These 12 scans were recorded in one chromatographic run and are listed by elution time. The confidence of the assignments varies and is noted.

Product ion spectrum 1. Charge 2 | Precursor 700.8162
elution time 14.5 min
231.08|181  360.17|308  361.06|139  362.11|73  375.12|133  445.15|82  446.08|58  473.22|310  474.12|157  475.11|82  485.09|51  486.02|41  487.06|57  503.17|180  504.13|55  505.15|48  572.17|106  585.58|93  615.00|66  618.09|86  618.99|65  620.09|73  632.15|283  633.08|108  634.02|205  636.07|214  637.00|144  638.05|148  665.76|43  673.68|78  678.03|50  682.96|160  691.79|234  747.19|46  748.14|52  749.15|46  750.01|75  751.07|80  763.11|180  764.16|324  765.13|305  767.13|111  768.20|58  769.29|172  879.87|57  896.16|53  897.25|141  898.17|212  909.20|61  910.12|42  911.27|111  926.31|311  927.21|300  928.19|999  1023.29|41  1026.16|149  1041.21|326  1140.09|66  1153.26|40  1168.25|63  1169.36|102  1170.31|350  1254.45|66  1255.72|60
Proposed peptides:
#1 TEEIYMEQNNK as its M+2 isotope, probability 0.99
Identified fragments: b_2+ at 231.08; b_3+ at 360.17; y_3+ at 375.12; a_4+ at 445.15; b_4+ at 473.22; y_4-H2O+ at 485.09; y_4+ at 503.17; y_4+ iso1 at 504.13; b_5-H2O+ at 618.09; y_5+ at 632.15; y_5+ iso1 at 633.08; b_5+ at 636.07; y_6+ at 763.11; b_6+ at 767.13; b_6+ iso1 at 768.20; b_7+ at 896.16; y_7-NH3+ at 909.20; y_7-NH3+ iso1 at 910.12; y_7+ at 926.31

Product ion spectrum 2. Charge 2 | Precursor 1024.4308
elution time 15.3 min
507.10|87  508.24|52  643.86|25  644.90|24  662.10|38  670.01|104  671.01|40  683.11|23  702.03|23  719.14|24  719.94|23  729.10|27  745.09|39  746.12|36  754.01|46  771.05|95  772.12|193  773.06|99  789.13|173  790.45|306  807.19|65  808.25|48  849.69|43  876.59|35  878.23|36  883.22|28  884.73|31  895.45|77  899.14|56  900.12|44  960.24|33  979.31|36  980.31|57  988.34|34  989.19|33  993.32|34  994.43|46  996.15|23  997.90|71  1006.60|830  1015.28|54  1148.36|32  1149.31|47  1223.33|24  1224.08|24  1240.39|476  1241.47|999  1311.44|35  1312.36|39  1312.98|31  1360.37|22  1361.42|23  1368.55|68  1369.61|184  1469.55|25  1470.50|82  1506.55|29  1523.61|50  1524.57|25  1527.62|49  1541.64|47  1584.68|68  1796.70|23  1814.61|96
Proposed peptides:
#1 YDANGGTGAPEDQ(+0.98)TYGTDSK, probability 0.90
Identified fragments: y_5+ at 507.10; b_7-NH3+ at 662.10; y_6+ at 670.01; y_6+ iso1 at 671.01; b_8-NH3+ at 719.14; y_7+ at 771.05; b_9-H2O+ at 789.13; b_9+ at 807.19; y_8-NH3+ at 883.22; b_12+ at 1148.36; y_11-H2O+ at 1223.33; y_11+ at 1241.47; y_12+ at 1312.36; b_14-H2O+ at 1360.37; b_14-NH3+ at 1361.42; y_13+ at 1369.61; y_14+ at 1470.50; b_15-H2O+ at 1523.61; y_15+ at 1527.62; b_15+ at 1541.64; y_16+ at 1584.68; b_18-H2O+ at 1796.70; b_18+ at 1814.61

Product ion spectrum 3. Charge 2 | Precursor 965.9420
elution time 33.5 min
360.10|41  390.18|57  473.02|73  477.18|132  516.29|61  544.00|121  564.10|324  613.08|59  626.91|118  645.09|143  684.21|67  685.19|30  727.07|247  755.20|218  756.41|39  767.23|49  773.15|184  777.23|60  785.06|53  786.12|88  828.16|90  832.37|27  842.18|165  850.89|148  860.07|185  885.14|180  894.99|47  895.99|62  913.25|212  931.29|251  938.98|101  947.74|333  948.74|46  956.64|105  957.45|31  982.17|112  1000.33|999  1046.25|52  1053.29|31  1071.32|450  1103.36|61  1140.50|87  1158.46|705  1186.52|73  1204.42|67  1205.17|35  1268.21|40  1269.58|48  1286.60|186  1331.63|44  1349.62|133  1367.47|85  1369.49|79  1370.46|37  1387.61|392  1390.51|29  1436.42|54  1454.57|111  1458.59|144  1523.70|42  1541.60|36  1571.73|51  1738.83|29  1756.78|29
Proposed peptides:
#1 MVELATQSAN(+0.98)GTYSSTNR, probability 0.99
Identified fragments: b_3+ at 360.10; y_3+ at 390.18; b_4+ at 473.02; y_4+ at 477.18; a_5+ at 516.29; b_5+ at 544.00; y_5+ at 564.10; b_6+ at 645.09; y_6+ at 727.07; b_7-H2O+ at 755.20; b_7+ at 773.15; y_15-H2O++ at 777.23; y_15++ at 786.12; y_7+ at 828.16; a_8+ at 832.37; b_8-H2O+ at 842.18; y_16++ at 850.89; b_8+ at 860.07; y_8+ at 885.14; b_9-H2O+ at 913.25; b_9+ at 931.29; p-H2O++ at 956.64; y_9-H2O+ at 982.17; y_9+ at 1000.33; b_10+ at 1046.25; y_10-H2O+ at 1053.29; y_10+ at 1071.32; b_11+ at 1103.36; y_11-H2O+ at 1140.50; y_11+ at 1158.46; b_12-H2O+ at 1186.52; b_12+ at 1204.42; y_12+ at 1286.60; b_13-H2O+ at 1349.62; b_13+ at 1367.47; y_13-H2O+ at 1369.49; y_13+ at 1387.61; b_14-H2O+ at 1436.42; b_14+ at 1454.57; y_14+ at 1458.59; b_15-H2O+ at 1523.70; b_15+ at 1541.60; y_15+ at 1571.73; b_17+ at 1756.78

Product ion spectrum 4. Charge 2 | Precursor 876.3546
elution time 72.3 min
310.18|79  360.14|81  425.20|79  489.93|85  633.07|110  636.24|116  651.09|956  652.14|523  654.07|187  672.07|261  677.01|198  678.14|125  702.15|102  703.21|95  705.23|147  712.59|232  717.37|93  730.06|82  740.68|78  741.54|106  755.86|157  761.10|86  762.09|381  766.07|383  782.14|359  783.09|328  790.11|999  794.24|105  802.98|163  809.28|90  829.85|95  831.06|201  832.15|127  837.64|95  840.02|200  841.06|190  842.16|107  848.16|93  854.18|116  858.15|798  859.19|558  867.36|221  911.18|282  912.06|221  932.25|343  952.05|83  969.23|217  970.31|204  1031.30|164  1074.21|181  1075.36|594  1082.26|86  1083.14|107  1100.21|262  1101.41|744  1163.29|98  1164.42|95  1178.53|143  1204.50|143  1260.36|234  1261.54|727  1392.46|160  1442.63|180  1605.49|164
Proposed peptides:
#1 LDMMGEYEMPEDYK as its M+1 isotope, probability 0.99
Identified fragments: y_2+ at 310.18; y_3+ at 425.20; y_5-H2O+ at 633.07; y_5+ at 651.09; y_5+ iso1 at 652.14; b_6+ at 677.01; y_12++ at 762.09; y_6+ at 782.14; b_7+ at 840.02; y_7+ at 911.18; b_8+ at 969.23; y_8+ at 1074.21; b_9-H2O+ at 1082.26; b_9+ at 1100.21; y_10+ at 1260.36

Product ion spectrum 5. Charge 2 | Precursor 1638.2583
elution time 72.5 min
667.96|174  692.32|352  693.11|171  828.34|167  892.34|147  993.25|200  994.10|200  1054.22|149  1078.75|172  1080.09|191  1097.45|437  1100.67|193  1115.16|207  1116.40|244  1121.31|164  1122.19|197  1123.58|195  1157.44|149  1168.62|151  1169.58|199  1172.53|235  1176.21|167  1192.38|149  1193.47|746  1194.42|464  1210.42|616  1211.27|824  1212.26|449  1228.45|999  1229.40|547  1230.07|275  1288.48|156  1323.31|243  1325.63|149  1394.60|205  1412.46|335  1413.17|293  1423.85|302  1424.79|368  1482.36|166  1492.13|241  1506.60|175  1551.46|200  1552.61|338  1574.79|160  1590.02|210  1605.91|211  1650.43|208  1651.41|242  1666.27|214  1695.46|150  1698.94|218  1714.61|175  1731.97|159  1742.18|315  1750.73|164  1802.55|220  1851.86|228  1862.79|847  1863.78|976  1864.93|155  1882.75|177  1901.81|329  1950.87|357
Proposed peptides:
#1 AQETAGQAATGEIPSPDVQTEAETAESETEVK as its M+1 isotope, probability 0.90
Identified fragments: y_6+ at 692.32; b_9+ at 828.34; y_8+ at 892.34; y_9+ at 993.25; b_12-H2O+ at 1097.45; y_11+ at 1193.47; y_11+ iso1 at 1194.42; b_13-H2O+ at 1210.42; b_13+ at 1228.45; b_13+ iso1 at 1229.40; b_14+ at 1325.63; b_15-H2O+ at 1394.60; b_15+ at 1412.46; y_14+ at 1551.46; b_19+ at 1851.86; y_17+ at 1862.79; y_17+ iso1 at 1863.78

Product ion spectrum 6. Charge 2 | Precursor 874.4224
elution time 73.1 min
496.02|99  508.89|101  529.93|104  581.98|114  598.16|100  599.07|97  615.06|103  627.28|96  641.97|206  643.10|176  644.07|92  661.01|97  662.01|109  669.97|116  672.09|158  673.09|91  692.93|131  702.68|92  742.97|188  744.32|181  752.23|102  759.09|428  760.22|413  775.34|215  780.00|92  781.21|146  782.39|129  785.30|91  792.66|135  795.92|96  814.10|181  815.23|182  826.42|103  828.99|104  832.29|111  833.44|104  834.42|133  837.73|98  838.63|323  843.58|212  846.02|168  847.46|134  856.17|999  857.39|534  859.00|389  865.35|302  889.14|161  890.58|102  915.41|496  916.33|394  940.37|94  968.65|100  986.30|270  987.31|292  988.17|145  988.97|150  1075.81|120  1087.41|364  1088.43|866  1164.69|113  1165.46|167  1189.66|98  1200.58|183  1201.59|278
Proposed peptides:
#1 AEGTGMITAGVSYTFGGK as its M+1 isotope, probability 0.99
Identified fragments: y_6+ at 672.09; y_6+ iso1 at 673.09; y_7+ at 759.09; b_9+ at 832.29; y_17++ at 838.63; y_9+ at 915.41; y_10+ at 986.30; y_11+ at 1087.41; y_12+ at 1200.58

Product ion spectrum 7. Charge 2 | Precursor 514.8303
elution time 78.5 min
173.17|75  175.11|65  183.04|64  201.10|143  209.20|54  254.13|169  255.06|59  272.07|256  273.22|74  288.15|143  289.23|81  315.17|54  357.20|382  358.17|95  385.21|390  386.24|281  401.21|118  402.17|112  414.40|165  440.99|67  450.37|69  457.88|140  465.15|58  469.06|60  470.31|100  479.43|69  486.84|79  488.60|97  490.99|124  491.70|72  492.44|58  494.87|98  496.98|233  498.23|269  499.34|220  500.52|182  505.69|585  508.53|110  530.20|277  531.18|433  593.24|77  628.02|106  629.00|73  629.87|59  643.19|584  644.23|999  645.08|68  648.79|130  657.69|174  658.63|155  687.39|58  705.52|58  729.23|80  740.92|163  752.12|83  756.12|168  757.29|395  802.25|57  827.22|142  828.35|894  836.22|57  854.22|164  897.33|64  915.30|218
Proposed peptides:
#1 ISAIIEIIR as its M+1 isotope, probability 0.99
Identified fragments: a_2+ at 173.17; y_1+ at 175.11; b_2-H2O+ at 183.04; b_2+ at 201.10; b_3-H2O+ at 254.13; b_3+ at 272.07; y_2+ at 288.15; b_4+ at 385.21; y_3+ at 401.21; y_7++ at 414.40; y_8++ at 457.88; b_5+ at 498.23; p-H2O++ at 505.69; y_4+ at 530.20; y_5+ at 643.19; y_7+ at 827.22

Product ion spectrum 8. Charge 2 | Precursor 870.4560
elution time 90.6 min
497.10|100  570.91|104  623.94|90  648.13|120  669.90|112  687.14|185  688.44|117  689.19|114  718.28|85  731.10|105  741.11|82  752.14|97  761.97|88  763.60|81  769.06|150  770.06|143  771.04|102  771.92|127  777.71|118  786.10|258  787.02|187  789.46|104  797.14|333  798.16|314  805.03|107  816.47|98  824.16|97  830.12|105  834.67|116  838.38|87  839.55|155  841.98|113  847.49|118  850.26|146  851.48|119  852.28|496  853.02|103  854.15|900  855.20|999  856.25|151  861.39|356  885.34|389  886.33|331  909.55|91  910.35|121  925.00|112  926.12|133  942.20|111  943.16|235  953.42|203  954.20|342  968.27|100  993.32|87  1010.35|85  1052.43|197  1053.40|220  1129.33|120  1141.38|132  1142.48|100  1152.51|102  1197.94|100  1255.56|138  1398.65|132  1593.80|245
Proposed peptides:
#1 NNIDMVVVGPEDPLVK as its M+1 isotope, probability 0.35
#2 none of these, probability 0.65
Identified fragments: b_6+ at 687.14; b_7+ at 786.10; y_7+ at 797.14; y_8+ at 854.15; b_8+ at 885.34; b_9+ at 942.20; y_9+ at 953.42; y_10+ at 1052.43

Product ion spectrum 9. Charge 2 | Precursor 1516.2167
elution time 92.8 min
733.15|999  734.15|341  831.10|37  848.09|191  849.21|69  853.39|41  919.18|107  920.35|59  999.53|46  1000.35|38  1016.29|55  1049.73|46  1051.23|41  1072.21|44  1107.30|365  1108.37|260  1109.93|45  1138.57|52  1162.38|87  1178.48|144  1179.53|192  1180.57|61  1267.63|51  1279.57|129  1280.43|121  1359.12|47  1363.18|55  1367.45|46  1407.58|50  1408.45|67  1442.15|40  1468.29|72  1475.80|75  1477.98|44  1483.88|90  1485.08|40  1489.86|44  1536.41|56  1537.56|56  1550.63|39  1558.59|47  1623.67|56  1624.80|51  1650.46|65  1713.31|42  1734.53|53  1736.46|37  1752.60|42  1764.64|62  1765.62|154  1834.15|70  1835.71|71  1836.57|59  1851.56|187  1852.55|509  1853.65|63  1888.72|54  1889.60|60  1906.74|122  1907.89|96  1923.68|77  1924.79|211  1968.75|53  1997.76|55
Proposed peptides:
#1 VVVLNTN(+0.98)LYYSNNEQTAGMADPGEQFR, probability 0.30
#2 VVVLNTNLYYSN(+0.98)NEQTAGMADPGEQFR, probability 0.20
#3 VVVLN(+0.98)TNLYYSNNEQTAGMADPGEQFR, probability 0.15
#4 VVVLNTNLYYSNNEQTAGMADPGEQFR as its M+1 isotope, probability 0.10
#5 none of these, probability 0.25
Identified fragments for the leading candidate: y_6+ at 733.15; y_6+ iso1 at 734.15; y_7-NH3+ at 831.10; y_7+ at 848.09; y_7+ iso1 at 849.21; y_8+ at 919.18; y_8+ iso1 at 920.35; y_10+ at 1107.30; y_10+ iso1 at 1108.37; b_10-H2O+ at 1162.38; y_11+ at 1178.48; b_11+ at 1267.63; y_12+ at 1279.57; y_12+ iso1 at 1280.43; y_24++ at 1367.45; y_13+ at 1407.58; y_14+ at 1536.41; y_14+ iso1 at 1537.56; y_15+ at 1650.46; b_15-H2O+ at 1734.53; b_15+ at 1752.60; y_16+ at 1764.64; b_16-H2O+ at 1835.71; y_17+ at 1851.56; b_17-H2O+ at 1906.74; b_17-H2O+ iso1 at 1907.89; b_17+ at 1924.79; y_18-NH3+ at 1997.76

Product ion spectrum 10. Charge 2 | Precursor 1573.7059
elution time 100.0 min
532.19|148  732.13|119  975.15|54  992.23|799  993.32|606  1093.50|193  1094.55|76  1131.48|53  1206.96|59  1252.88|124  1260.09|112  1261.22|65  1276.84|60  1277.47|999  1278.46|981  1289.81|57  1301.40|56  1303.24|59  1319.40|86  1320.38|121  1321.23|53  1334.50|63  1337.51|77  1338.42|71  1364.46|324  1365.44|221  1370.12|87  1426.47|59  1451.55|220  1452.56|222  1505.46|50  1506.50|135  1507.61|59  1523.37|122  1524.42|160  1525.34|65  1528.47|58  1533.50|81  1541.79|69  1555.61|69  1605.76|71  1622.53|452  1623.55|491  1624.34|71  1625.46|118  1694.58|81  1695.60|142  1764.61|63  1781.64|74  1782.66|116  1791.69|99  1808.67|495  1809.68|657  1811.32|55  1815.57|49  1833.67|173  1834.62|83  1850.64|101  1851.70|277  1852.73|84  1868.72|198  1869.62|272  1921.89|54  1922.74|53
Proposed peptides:
#1 MYIANATGC(+125.05)SSIWGNSSPSTPYTVDANGR as its M+1 isotope, probability 0.90
#2 MYIAN(+0.98)ATGC(+125.05)SSIWGNSSPSTPYTVDANGR, probability 0.05
Identified fragments for the leading candidate: y_5+ at 532.19; y_7+ at 732.13; y_9+ at 992.23; y_9+ iso1 at 993.32; y_10+ at 1093.50; y_10+ iso1 at 1094.55; y_24++ at 1276.84; y_12+ at 1277.47; y_12+ iso1 at 1278.46; b_12-H2O+ at 1319.40; b_12-NH3+ at 1320.38; b_12-NH3+ iso1 at 1321.23; b_12+ at 1337.51; b_12+ iso1 at 1338.42; y_13+ at 1364.46; y_13+ iso1 at 1365.44; y_14+ at 1451.55; y_14+ iso1 at 1452.56; b_13-H2O+ at 1505.46; b_13-NH3+ at 1506.50; b_13+ at 1523.37; y_16-NH3+ at 1605.76; y_16+ at 1622.53; y_16+ iso1 at 1623.55; b_15+ at 1694.58; b_16-NH3+ at 1764.61; b_16+ at 1781.64; y_17-NH3+ at 1791.69; y_17+ at 1808.67; y_17+ iso1 at 1809.68; b_17-H2O+ at 1850.64; b_17-NH3+ at 1851.70; b_17-NH3+ iso1 at 1852.73; b_17+ at 1868.72; b_17+ iso1 at 1869.62; y_18+ at 1921.89; y_18+ iso1 at 1922.74

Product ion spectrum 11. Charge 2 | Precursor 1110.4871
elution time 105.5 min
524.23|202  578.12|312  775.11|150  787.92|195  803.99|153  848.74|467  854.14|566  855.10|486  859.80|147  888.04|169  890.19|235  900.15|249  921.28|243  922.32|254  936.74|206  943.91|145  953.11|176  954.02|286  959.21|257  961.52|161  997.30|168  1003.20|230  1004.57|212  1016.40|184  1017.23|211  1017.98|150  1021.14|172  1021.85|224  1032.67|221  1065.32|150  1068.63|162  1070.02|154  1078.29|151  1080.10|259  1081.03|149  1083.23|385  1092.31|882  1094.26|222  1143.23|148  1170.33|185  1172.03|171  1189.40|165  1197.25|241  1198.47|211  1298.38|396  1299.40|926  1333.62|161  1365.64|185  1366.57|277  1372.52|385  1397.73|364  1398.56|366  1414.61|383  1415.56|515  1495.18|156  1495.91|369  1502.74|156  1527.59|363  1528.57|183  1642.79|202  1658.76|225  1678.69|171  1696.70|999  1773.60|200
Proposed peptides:
#1 FGIEDMEVTDEVFESEQ(+0.98)SK, probability 0.45
#2 FGIEDMEVTDEVFESEQSK as its M+1 isotope, probability 0.35
#3 none of these, probability 0.20
Identified fragments for the leading candidate: b_7-H2O+ at 803.99; b_8+ at 921.28; y_9-H2O+ at 1065.32; y_9+ at 1083.23; y_11+ at 1299.40; b_12+ at 1365.64; y_12+ at 1398.56; y_13+ at 1527.59; y_13+ iso1 at 1528.57; y_14+ at 1658.76; y_15+ at 1773.60

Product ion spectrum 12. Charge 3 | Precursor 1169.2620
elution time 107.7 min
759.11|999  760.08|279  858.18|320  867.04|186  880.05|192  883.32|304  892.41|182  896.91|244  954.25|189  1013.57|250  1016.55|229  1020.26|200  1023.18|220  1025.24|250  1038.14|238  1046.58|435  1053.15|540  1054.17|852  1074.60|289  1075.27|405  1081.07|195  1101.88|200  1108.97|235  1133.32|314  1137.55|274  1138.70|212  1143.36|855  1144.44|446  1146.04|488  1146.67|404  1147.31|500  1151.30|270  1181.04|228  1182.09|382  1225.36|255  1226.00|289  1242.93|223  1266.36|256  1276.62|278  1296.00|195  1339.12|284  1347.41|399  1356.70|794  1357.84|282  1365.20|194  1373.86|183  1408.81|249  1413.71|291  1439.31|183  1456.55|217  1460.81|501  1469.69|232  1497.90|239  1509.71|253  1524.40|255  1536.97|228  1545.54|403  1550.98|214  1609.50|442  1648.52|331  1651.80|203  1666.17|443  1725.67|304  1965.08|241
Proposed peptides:
#1 LVINQPFAATQTEGSYDTLVNVNGGGVSGQAGAIR as its M+1 isotope, probability 0.85
#2 none of these, probability 0.15
Identified fragments: y_8+ at 759.11; y_8+ iso1 at 760.08; y_9+ at 858.18; b_8+ at 883.32; b_9+ or y_11-H2O+ at 954.25; b_19-H2O++ at 1016.55; b_19++ at 1025.24; y_22++ at 1046.58; b_20++ at 1075.27; y_23-H2O++ at 1101.88; y_13+ at 1143.36; y_13+ iso1 at 1144.44; b_22++ at 1182.09; y_25++ at 1226.00; b_25++ at 1296.00; y_28++ at 1347.41; y_15+ at 1356.70; y_15+ iso1 at 1357.84; b_27++ at 1373.86; b_13+ at 1413.71; y_30++ at 1469.69; b_30++ at 1509.71; b_31++ at 1545.54; b_33++ at 1609.50; b_34++ at 1666.17

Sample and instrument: Peptides were generated by digestion with trypsin. The fragmentation method was CID, and the measurements were made on Orbitrap Fusion Lumos. Low-resolution MS/MS; allow 0.5 m/z on fragment masses.